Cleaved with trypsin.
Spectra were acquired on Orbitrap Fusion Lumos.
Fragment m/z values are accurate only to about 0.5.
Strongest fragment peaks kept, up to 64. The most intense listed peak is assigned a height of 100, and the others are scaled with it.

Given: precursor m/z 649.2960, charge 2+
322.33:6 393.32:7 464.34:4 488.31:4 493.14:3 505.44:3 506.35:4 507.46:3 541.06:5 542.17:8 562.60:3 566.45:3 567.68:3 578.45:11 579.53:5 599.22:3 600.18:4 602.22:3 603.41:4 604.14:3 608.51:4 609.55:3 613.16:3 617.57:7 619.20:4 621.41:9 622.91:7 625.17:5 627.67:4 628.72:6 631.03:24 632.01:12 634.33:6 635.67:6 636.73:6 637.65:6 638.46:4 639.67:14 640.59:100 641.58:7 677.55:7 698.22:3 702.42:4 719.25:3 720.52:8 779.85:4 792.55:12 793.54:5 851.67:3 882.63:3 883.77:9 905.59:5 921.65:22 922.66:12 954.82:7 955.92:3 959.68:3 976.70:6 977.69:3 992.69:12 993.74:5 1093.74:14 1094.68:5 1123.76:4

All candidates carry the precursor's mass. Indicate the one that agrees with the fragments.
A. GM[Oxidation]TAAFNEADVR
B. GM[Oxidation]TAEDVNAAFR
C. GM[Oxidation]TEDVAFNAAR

B

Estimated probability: 99%
Ions assigned:
640.59,parent-H2O++
921.65,y8
1093.74,y10
922.66,y8 isotope
792.55,y7
992.69,y9
578.45,y5
621.41,b6
720.52,b7
393.32,y3
677.55,y6
976.70,b10
322.33,y2
579.53,y5 isotope
993.74,y9 isotope
1094.68,y10 isotope
905.59,b9
793.54,y7 isotope
702.42,b7-H2O
464.34,y4
488.31,b5-H2O
1123.76,b11
603.41,b6-H2O
506.35,b5
977.69,b10 isotope